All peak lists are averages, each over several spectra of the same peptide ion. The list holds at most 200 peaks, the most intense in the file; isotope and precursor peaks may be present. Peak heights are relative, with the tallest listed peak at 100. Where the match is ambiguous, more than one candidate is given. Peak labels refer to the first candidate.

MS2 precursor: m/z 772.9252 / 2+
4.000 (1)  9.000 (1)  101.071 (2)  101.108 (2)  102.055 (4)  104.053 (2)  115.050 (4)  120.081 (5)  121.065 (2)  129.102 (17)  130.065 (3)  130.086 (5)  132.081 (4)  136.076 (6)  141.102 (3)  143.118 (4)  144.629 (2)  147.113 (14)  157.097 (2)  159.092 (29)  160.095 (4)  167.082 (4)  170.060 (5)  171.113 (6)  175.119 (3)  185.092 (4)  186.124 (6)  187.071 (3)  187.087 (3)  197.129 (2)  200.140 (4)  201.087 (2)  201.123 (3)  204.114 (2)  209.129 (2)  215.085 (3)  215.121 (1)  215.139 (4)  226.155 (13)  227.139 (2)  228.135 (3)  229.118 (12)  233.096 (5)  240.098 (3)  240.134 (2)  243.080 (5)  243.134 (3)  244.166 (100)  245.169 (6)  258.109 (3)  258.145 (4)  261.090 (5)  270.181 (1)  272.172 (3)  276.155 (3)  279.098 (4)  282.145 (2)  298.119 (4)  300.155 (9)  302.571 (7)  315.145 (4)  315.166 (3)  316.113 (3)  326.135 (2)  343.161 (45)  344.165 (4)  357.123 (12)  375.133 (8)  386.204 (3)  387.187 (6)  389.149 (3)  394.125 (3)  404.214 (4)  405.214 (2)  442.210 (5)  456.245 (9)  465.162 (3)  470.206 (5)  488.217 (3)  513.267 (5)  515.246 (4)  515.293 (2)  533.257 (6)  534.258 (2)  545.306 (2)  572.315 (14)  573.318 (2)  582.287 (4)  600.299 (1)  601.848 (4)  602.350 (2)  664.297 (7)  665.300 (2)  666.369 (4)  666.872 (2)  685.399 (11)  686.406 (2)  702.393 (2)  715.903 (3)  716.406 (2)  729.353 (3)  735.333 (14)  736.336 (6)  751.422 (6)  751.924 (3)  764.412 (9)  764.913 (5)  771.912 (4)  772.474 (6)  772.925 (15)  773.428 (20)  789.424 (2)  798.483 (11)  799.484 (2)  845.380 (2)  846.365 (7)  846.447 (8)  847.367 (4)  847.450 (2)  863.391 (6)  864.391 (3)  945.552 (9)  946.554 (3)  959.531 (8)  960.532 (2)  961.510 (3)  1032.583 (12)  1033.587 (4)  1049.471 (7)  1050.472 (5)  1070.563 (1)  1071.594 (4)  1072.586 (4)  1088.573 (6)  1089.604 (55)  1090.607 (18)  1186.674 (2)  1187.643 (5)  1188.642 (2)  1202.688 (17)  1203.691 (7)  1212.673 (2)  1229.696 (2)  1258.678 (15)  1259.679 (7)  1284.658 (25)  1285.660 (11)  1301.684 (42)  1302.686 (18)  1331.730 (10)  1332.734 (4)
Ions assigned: 101.108 K immonium; 102.055 E immonium; 115.050 b1; 120.081 F immonium; 129.102 y1-H2O; 130.086 y1-NH3; 143.118 int IG-CO; 147.113 y1; 171.113 int IG; 186.124 a2; 201.123 int VE-CO; 215.139 int EI-CO; 226.155 y2-H2O; 227.139 y2-NH3; 229.118 int VE; 240.134 int IGS-H2O; 243.134 int EI; 244.166 y2; 245.169 y2 isotope; 258.145 int IGS; 282.145 int EIG-H2O; 300.155 int EIG; 315.166 a3; 343.161 b3; 344.165 b3 isotope; 387.187 int EIGS; 405.214 int IGSF; 456.245 b4; 513.267 b5; 515.293 y4; 545.306 y10^2+; 572.315 y5; 573.318 y5 isotope; 582.287 b6-H2O; 600.299 b6; 601.848 y11^2+; 602.350 y11^2+ isotope; 666.369 y12^2+; 666.872 y12^2+ isotope; 685.399 y6; 686.406 y6 isotope; 715.903 y13^2+; 716.406 y13^2+ isotope; 729.353 b7-H2O; 764.412 prec-NH3^2+; 764.913 prec-NH3^2+ isotope; 772.925 prec^2+; 773.428 prec^2+ isotope; 798.483 y7; 799.484 y7 isotope; 945.552 y8; 946.554 y8 isotope; 1032.583 y9; 1033.587 y9 isotope; 1071.594 y10-H2O; 1072.586 y10-H2O isotope; 1089.604 y10; 1090.607 y10 isotope; 1202.688 y11; 1203.691 y11 isotope; 1284.658 b12-NH3; 1285.660 b12-NH3 isotope; 1301.684 b12; 1302.686 b12 isotope; 1331.730 y12; 1332.734 y12 isotope
Top hit: (carb)-AVEIGSFLLGRDPK
Confidence: 99%
Competing matches: none
PTMs: carbamylation on the N-terminus; Elemental formula: C69H113N19O21; Bonds covered: 12 of 13; Taxon: Escherichia coli

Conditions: The sample material stems from Escherichia coli. Frag. method: HCD.